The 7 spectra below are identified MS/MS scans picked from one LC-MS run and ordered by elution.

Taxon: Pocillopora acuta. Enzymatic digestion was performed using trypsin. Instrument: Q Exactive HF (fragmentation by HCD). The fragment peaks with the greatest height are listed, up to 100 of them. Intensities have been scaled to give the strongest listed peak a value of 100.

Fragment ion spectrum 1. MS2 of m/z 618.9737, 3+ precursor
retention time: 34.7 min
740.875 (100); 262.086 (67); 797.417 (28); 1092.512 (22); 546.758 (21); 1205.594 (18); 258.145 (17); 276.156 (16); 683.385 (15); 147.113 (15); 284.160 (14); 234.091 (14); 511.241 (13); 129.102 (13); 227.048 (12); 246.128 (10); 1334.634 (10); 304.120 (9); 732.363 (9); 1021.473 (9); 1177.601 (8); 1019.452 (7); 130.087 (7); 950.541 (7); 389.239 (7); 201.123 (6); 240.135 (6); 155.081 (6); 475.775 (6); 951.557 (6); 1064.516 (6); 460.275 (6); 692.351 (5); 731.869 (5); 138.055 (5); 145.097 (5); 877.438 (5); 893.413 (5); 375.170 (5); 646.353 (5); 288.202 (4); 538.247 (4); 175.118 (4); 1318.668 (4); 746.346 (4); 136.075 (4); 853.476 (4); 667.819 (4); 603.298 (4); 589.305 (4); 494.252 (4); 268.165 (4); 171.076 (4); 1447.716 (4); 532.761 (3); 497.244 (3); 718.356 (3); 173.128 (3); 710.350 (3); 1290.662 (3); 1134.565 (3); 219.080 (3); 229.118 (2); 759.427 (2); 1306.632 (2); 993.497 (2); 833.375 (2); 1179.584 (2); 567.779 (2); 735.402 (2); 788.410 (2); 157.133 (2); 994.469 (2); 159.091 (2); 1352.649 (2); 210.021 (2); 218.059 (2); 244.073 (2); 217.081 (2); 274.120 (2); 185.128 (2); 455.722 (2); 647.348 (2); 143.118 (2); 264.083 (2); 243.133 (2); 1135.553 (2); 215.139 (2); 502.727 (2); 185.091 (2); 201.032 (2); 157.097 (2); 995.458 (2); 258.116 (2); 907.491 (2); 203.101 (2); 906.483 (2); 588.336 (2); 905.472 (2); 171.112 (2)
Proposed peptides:
1) TC(cam)IPSFREEFQAIEK (prob. 99%)
Peak annotations: 129.102 -> y1-H2O; 130.087 -> y1-NH3; 147.113 -> y1; 157.097 -> int(PS-CO); 157.133 -> int(AI-CO); 185.091 -> int(PS); 185.128 -> int(AI); 215.139 -> int(IE-CO); 234.091 -> a2; 243.133 -> int(IE); 244.073 -> b2-H2O; 246.128 -> int(C(cam)I-CO); 258.145 -> y2-H2O; 262.086 -> b2; 274.120 -> int(C(cam)I); 276.156 -> y2; 375.170 -> b3; 389.239 -> y3; 460.275 -> y4; 494.252 -> y12+++; 497.244 -> y8++; 588.336 -> y5; 692.351 -> y11++; 731.869 -> y12-H2O++; 732.363 -> y12-NH3++; 735.402 -> y6; 740.875 -> y12++; 746.346 -> int(PSFREE); 788.410 -> y13-H2O++; 797.417 -> y13++; 877.438 -> y14++; 993.497 -> y8

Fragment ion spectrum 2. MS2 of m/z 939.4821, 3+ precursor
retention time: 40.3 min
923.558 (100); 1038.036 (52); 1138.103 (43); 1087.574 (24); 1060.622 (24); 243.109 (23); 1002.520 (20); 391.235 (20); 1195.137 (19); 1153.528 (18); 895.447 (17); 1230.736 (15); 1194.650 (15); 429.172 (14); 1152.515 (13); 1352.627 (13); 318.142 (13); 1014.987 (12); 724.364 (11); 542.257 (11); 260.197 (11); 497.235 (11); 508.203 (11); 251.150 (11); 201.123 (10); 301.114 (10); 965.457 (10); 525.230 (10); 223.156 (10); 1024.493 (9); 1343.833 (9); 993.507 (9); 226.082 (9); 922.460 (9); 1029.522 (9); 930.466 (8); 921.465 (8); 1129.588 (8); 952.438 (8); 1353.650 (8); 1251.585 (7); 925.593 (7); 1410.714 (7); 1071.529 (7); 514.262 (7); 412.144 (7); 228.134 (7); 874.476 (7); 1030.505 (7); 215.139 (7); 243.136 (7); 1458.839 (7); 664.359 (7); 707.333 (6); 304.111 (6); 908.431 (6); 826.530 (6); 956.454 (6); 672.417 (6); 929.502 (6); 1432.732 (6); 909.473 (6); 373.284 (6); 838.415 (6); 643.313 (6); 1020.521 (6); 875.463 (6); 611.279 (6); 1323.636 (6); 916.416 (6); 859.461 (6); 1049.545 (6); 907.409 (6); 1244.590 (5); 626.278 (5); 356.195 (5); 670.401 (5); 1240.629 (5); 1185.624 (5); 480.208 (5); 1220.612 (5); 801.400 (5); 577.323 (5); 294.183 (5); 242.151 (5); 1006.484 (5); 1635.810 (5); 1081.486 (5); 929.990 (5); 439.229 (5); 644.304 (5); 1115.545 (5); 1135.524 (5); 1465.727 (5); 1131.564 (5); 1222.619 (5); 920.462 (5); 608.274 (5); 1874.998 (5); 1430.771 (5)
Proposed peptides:
1) GENQLTVAEGTEEDLGLHPPVQELLK (prob. 99%)
Peak annotations: 201.123 -> int(TV); 215.139 -> int(LT); 223.156 -> int(LH-CO); 228.134 -> int(VQ); 242.151 -> int(QL); 243.109 -> int(NQ); 243.136 -> int(EL); 251.150 -> int(LH); 260.197 -> y2; 294.183 -> int(PPV); 301.114 -> b3; 356.195 -> int(NQL); 373.284 -> y3; 412.144 -> b4-NH3; 429.172 -> b4; 514.262 -> a5; 525.230 -> b5-NH3; 542.257 -> b5; 626.278 -> b6-NH3; 643.313 -> b6; 672.417 -> y12++; 724.364 -> b7-H2O; 909.473 -> y16++; 923.558 -> y8; 993.507 -> y18-H2O++; 1002.520 -> y18++; 1029.522 -> y19-NH3++; 1038.036 -> y19++; 1060.622 -> y9; 1087.574 -> y20++; 1129.588 -> y21-NH3++; 1138.103 -> y21++; 1185.624 -> y22-H2O++; 1194.650 -> y22++; 1230.736 -> y11; 1458.839 -> y13; 1874.998 -> y17

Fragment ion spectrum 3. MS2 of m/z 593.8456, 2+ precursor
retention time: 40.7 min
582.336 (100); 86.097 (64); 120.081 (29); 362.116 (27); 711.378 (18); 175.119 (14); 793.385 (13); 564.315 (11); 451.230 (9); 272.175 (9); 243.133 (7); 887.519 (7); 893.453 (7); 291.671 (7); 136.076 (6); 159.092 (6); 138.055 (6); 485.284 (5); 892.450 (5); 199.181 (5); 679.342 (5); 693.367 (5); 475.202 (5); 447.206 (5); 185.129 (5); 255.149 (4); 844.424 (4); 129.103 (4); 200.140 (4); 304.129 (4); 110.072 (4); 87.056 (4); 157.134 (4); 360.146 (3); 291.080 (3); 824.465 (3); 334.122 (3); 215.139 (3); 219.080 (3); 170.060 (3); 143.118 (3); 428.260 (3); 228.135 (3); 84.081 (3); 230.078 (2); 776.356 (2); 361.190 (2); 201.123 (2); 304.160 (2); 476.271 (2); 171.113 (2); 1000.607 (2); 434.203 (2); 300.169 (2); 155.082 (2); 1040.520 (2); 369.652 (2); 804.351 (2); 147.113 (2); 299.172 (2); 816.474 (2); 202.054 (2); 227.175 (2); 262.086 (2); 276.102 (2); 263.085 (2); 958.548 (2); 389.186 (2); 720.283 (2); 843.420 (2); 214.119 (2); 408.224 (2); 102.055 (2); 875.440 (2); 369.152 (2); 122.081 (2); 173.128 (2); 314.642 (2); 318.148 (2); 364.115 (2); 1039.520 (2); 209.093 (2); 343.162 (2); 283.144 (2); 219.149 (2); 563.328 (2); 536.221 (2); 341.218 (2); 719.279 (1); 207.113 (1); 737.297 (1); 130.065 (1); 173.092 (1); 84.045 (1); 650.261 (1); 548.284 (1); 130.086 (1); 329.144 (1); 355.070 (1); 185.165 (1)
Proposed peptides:
1) WLANLITEVK (prob. 99%)
Peak annotations: 84.045 -> E-H2O immonium; 84.081 -> K-NH3 immonium; 86.097 -> L/I immonium; 87.056 -> N immonium; 102.055 -> E immonium; 129.103 -> y1-H2O; 130.086 -> y1-NH3; 147.113 -> y1; 159.092 -> W immonium; 272.175 -> a2; 300.169 -> b2; 476.271 -> y4; 816.474 -> y7; 887.519 -> y8; 1000.607 -> y9

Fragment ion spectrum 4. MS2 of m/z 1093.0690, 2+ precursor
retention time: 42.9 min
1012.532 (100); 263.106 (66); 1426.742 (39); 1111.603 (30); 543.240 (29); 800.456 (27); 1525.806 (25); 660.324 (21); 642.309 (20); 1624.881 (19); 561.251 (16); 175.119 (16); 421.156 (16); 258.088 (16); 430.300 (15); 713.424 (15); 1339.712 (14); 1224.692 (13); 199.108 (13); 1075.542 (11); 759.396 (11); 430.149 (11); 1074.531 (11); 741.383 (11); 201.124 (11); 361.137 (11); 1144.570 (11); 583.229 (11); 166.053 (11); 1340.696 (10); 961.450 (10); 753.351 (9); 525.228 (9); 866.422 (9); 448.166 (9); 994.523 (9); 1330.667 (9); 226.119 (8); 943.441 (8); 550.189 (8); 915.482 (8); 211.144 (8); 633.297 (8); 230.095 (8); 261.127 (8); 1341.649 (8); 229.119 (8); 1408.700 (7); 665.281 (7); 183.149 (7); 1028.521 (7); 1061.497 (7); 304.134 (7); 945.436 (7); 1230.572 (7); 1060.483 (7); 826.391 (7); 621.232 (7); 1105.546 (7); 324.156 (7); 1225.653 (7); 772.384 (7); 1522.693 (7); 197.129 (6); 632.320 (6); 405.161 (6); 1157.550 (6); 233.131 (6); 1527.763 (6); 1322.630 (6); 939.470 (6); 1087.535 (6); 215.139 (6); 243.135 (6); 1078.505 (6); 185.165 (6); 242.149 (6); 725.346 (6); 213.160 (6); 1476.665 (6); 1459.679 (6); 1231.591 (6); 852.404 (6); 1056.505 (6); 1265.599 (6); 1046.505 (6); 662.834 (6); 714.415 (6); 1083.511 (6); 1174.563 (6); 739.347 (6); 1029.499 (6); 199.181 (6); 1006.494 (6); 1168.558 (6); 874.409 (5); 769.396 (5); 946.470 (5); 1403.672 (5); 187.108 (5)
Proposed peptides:
1) SGDTSIVVSDIVPDSPADGLLK (prob. 99%)
Peak annotations: 185.165 -> int(IV-CO); 187.108 -> int(VS); 197.129 -> int(VP); 201.124 -> int(SI); 213.160 -> int(IV); 229.119 -> int(DI); 361.137 -> b4; 430.300 -> y4; 448.166 -> b5; 543.240 -> b6-H2O; 561.251 -> b6; 642.309 -> b7-H2O; 660.324 -> b7; 713.424 -> y7; 741.383 -> b8-H2O; 759.396 -> b8; 800.456 -> y8; 915.482 -> y9; 943.441 -> b10-H2O; 961.450 -> b10; 994.523 -> y10-H2O; 1012.532 -> y10; 1056.505 -> b11-H2O; 1074.531 -> b11; 1075.542 -> b11 13C; 1111.603 -> y11; 1224.692 -> y12; 1339.712 -> y13; 1426.742 -> y14; 1525.806 -> y15; 1624.881 -> y16

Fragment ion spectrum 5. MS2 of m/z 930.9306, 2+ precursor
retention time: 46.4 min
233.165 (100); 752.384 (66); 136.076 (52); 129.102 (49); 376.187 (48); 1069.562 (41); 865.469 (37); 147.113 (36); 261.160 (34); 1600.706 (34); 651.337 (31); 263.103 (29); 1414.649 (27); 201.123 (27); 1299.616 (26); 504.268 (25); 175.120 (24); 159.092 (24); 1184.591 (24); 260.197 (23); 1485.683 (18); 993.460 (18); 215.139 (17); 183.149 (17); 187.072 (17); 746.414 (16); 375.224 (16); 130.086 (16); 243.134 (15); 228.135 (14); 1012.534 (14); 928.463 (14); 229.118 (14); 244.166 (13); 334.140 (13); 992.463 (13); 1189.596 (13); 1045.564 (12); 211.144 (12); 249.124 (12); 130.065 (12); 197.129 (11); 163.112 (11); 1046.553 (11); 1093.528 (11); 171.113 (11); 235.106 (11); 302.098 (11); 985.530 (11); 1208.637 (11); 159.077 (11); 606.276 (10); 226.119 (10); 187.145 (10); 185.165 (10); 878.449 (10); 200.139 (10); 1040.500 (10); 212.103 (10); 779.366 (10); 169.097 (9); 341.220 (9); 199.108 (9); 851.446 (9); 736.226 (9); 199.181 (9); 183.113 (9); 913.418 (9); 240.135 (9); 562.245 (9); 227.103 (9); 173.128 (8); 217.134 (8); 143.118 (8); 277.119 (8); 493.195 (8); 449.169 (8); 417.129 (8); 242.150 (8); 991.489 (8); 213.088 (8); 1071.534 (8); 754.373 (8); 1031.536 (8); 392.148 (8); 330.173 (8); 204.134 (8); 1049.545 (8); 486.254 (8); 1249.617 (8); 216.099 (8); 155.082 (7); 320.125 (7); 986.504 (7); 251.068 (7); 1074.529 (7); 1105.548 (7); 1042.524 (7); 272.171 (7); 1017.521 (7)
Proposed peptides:
1) LFDADDDGFITFEDLK (prob. 99%)
Peak annotations: 129.102 -> y1-H2O; 130.086 -> y1-NH3; 147.113 -> y1; 233.165 -> a2; 260.197 -> y2; 261.160 -> b2; 302.098 -> int(DAD); 320.125 -> int(DGF); 334.140 -> int(FDA); 375.224 -> y3; 376.187 -> b3; 392.148 -> int(FED); 417.129 -> int(DADD); 449.169 -> int(FDAD); 486.254 -> y4-H2O; 493.195 -> int(TFED); 504.268 -> y4; 562.245 -> b5; 651.337 -> y5; 752.384 -> y6; 865.469 -> y7; 1012.534 -> y8; 1069.562 -> y9; 1184.591 -> y10; 1299.616 -> y11; 1414.649 -> y12; 1485.683 -> y13; 1600.706 -> y14

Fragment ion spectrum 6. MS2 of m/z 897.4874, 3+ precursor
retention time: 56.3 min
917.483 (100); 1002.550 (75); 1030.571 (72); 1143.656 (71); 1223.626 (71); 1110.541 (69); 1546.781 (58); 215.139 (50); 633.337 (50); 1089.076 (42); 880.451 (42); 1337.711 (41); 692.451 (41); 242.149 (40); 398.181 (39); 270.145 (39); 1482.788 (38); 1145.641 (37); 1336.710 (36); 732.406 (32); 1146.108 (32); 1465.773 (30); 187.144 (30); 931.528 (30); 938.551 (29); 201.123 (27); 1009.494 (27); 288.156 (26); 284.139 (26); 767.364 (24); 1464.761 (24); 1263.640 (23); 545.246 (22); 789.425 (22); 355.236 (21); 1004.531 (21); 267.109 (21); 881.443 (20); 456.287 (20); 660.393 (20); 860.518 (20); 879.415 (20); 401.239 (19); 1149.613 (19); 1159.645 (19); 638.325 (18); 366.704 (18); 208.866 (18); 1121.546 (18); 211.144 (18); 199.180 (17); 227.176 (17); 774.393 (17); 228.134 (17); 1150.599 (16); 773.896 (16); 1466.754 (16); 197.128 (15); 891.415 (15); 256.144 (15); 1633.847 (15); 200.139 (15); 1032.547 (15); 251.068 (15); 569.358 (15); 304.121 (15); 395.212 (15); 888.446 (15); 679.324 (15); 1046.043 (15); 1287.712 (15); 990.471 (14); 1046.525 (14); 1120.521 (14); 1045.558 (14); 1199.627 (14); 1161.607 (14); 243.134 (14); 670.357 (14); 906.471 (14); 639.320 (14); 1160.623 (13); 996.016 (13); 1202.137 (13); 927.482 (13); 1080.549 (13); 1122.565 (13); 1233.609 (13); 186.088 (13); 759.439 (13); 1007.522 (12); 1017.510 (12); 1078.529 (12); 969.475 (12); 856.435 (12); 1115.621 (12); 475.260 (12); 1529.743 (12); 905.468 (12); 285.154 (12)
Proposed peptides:
1) SSLLLSVEEVTNMKDLATVMILQR (prob. 90%)
Peak annotations: 270.145 -> b3-H2O; 288.156 -> b3; 401.239 -> b4; 660.393 -> y5; 860.518 -> y7; 880.451 -> b16++; 931.528 -> y8; 996.016 -> y17++; 1007.522 -> b19-NH3++; 1045.558 -> y18++; 1080.549 -> y19-NH3++; 1089.076 -> y19++; 1159.645 -> y10; 1202.137 -> y21++; 1633.847 -> y14
Further peaks fit a co-eluting peptide: HEPVGIVGQIIPWNFPLLM(ox)QAWK, charge 3, m/z 897.15; its peaks: 267.109 -> b2; 633.337 -> b6; 679.324 -> y5; 732.406 -> b7; 789.425 -> b8; 917.483 -> b9; 1030.571 -> b10; 1143.656 -> b11; 1149.613 -> y9; 1546.781 -> y12

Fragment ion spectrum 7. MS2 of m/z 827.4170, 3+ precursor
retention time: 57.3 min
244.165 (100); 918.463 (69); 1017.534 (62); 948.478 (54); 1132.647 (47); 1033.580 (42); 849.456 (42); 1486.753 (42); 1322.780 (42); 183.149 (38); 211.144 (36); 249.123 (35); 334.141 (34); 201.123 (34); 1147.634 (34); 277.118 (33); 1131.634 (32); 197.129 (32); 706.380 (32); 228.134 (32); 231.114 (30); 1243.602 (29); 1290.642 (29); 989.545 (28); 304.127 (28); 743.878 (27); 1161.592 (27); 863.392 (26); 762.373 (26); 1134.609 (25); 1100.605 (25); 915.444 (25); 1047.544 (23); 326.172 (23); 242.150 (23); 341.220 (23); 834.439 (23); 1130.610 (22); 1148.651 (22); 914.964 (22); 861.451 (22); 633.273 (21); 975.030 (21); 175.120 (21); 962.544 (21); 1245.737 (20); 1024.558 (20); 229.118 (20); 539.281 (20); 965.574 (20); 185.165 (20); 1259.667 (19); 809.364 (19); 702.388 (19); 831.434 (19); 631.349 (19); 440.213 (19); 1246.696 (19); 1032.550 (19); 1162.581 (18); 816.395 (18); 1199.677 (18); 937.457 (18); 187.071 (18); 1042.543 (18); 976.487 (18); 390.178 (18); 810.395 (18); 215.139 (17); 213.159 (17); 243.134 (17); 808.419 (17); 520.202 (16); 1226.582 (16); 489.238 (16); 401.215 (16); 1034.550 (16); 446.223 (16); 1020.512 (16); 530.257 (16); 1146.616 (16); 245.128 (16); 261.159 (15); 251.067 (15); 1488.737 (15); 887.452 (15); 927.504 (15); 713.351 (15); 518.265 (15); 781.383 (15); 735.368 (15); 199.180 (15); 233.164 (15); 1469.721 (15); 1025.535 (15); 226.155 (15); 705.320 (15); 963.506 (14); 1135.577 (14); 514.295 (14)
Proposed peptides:
1) DAFEGLFTIPVENVNQFLSDPK (prob. 99%)
Peak annotations: 187.071 -> b2; 226.155 -> y2-H2O; 244.165 -> y2; 326.172 -> int(PVE); 334.141 -> b3; 390.178 -> int(NQF); 440.213 -> int(PVEN); 446.223 -> y4; 520.202 -> b5; 539.281 -> int(PVENV); 706.380 -> y6; 735.368 -> y13-NH3++; 743.878 -> y13++; 834.439 -> y7; 863.392 -> b8-H2O; 948.478 -> y8; 976.487 -> b9-H2O; 1047.544 -> y9; 1161.592 -> y10; 1290.642 -> y11; 1469.721 -> y13-NH3; 1486.753 -> y13